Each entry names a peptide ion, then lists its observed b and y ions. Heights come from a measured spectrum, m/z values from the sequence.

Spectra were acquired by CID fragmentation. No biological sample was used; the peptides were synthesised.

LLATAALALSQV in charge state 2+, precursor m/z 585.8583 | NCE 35
<pre>
(227.175, 31) <b2+>
(246.145, 62) <y2+>
(298.213, 40) <b3+>
(333.177, 460) <y3+>
(399.260, 44) <b4+>
(446.261, 339) <y4+>
(470.297, 120) <b5+>
(517.298, 999) <y5+>
(541.334, 341) <b6+>
(630.382, 292) <y6+>
(654.419, 933) <b7+>
(701.419, 128) <y7+>
(725.456, 421) <b8+>
(772.456, 54) <y8+>
(838.540, 910) <b9+>
(873.504, 75) <y9+>
(925.572, 110) <b10+>
(944.541, 32) <y10+>
(1053.630, 174) <b11+>
(1057.625, 14) <y11+>
</pre>

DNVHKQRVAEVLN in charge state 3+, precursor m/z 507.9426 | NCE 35
<pre>
(230.077, 8) <b2+>
(246.145, 23) <y2+>
(297.653, 1) <b5++>
(329.146, 2) <b3+>
(345.213, 3) <y3+>
(400.735, 1) <y7++>
(439.733, 2) <b7++>
(466.204, 7) <b4+>
(474.256, 2) <y4+>
(489.267, 5) <b8++>
(524.786, 11) <b9++>
(528.812, 3) <y9++>
(545.293, 2) <y5+>
(589.307, 28) <b10++>
(594.299, 2) <b5+>
(597.341, 5) <y10++>
(638.841, 219) <b11++>
(644.361, 1) <y6+>
(646.875, 10) <y11++>
(695.383, 999) <b12++>
(722.358, 1) <b6+>
(800.462, 1) <y7+>
(878.459, 1) <b7+>
(928.521, 1) <y8+>
(977.528, 1) <b8+>
</pre>

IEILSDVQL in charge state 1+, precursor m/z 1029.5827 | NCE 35
<pre>
(356.218, 47) <b3+>
(359.229, 7) <y3+>
(469.302, 50) <b4+>
(474.256, 3) <y4+>
(556.334, 41) <b5+>
(561.288, 59) <y5+>
(671.361, 188) <b6+>
(674.372, 63) <y6+>
(770.429, 756) <b7+>
(787.456, 89) <y7+>
(898.488, 999) <b8+>
(916.499, 52) <y8+>
</pre>

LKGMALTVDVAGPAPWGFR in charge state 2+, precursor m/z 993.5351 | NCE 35
<pre>
(299.208, 9) <b3+>
(322.187, 25) <y2+>
(379.209, 58) <y3+>
(430.248, 20) <b4+>
(465.260, 19) <b9++>
(501.285, 102) <b5+>
(529.283, 84) <y10++>
(550.313, 9) <b11++>
(565.288, 23) <y4+>
(614.369, 173) <b6+>
(627.350, 8) <b13++>
(636.330, 13) <y12++>
(662.341, 325) <y5+>
(711.395, 19) <b15++>
(715.417, 155) <b7+>
(733.378, 41) <y6+>
(743.396, 27) <y14++>
(804.434, 41) <b16++>
(814.486, 413) <b8+>
(830.431, 400) <y7+>
(844.435, 37) <y16++>
(872.946, 47) <y17++>
(887.452, 999) <y8+>
(906.479, 21) <b18++>
(929.512, 436) <b9+>
(958.489, 684) <y9+>
(1028.581, 283) <b10+>
(1057.558, 401) <y10+>
(1099.618, 575) <b11+>
(1156.639, 221) <b12+>
(1172.585, 671) <y11+>
(1253.692, 27) <b13+>
(1271.653, 322) <y12+>
(1324.729, 220) <b14+>
(1372.701, 491) <y13+>
(1421.782, 10) <b15+>
(1485.785, 206) <y14+>
(1556.822, 152) <y15+>
(1607.861, 65) <b16+>
(1664.883, 12) <b17+>
(1687.862, 12) <y16+>
(1744.884, 127) <y17+>
(1811.951, 81) <b18+>
</pre>

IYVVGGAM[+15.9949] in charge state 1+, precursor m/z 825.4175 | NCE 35
<pre>
(237.090, 14) <y2+>
(277.155, 50) <b2+>
(294.112, 38) <y3+>
(351.133, 464) <y4+>
(376.223, 117) <b3+>
(450.202, 698) <y5+>
(475.292, 82) <b4+>
(532.313, 135) <b5+>
(549.270, 325) <y6+>
(589.334, 183) <b6+>
(660.372, 999) <b7+>
(712.333, 28) <y7+>
</pre>

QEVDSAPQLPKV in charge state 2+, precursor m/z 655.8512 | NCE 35
<pre>
(246.181, 41) <y2+>
(258.108, 65) <b2+>
(341.218, 18) <y6++>
(343.234, 584) <y3+>
(357.177, 58) <b3+>
(376.737, 1) <y7++>
(456.318, 192) <y4+>
(472.204, 33) <b4+>
(477.766, 16) <y9++>
(527.301, 33) <y10++>
(559.236, 20) <b5+>
(584.377, 30) <y5+>
(591.822, 6) <y11++>
(597.312, 26) <b11++>
(630.273, 120) <b6+>
(681.429, 999) <y6+>
(727.326, 8) <b7+>
(752.466, 183) <y7+>
(839.499, 210) <y8+>
(855.384, 32) <b8+>
(954.525, 240) <y9+>
(968.468, 254) <b9+>
(1053.594, 211) <y10+>
(1065.521, 9) <b10+>
(1182.636, 8) <y11+>
(1193.616, 1) <b11+>
</pre>

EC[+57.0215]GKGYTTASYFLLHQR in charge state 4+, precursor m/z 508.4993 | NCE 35
<pre>
(147.417, 9) <y3+++>
(175.119, 25) <y1+>
(185.112, 16) <y4+++>
(222.806, 11) <y5+++>
(238.102, 11) <b4++>
(266.613, 3) <b5++>
(271.829, 77) <y6+++>
(277.164, 11) <y4++>
(290.081, 9) <b2+>
(303.178, 31) <y2+>
(326.184, 33) <y7+++>
(333.706, 23) <y5++>
(347.102, 12) <b3+>
(348.145, 15) <b6++>
(355.194, 39) <y8+++>
(398.668, 46) <b7++>
(407.240, 137) <y6++>
(412.556, 158) <y10+++>
(440.236, 172) <y3+>
(446.238, 163) <y11+++>
(449.192, 39) <b8++>
(484.711, 36) <b9++>
(488.772, 999) <y7++>
(519.600, 44) <y13+++>
(528.227, 27) <b10++>
(532.218, 843) <b5+>
(532.288, 843) <y8++>
(553.320, 337) <y4+>
(562.298, 56) <y14+++>
(567.806, 854) <y9++>
(581.306, 308) <y15+++>
(609.758, 83) <b11++>
(618.330, 581) <y10++>
(619.626, 131) <b16+++>
(634.649, 54) <y16+++>
(666.405, 32) <y5+>
(668.854, 311) <y11++>
(683.293, 27) <b12++>
(695.282, 23) <b6+>
(739.835, 18) <b13++>
(750.386, 20) <y12++>
(796.329, 12) <b7+>
(796.377, 12) <b14++>
(813.473, 14) <y6+>
(842.944, 7) <y14++>
(871.455, 9) <y15++>
(897.377, 1) <b8+>
(928.935, 3) <b16++>
(951.470, 13) <y16++>
(976.536, 2) <y7+>
(1063.568, 3) <y8+>
(1218.510, 2) <b11+>
</pre>

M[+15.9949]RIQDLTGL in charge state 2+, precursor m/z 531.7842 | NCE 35
<pre>
(189.123, 340) <y2+>
(273.147, 8) <b4++>
(290.171, 382) <y3+>
(304.144, 50) <b2+>
(387.202, 80) <b6++>
(403.255, 78) <y4+>
(417.228, 129) <b3+>
(437.726, 785) <b7++>
(458.267, 360) <y8++>
(466.237, 871) <b8++>
(518.282, 175) <y5+>
(545.286, 296) <b4+>
(646.341, 67) <y6+>
(660.313, 155) <b5+>
(759.425, 61) <y7+>
(773.397, 819) <b6+>
(874.445, 999) <b7+>
(915.526, 25) <y8+>
(931.467, 280) <b8+>
</pre>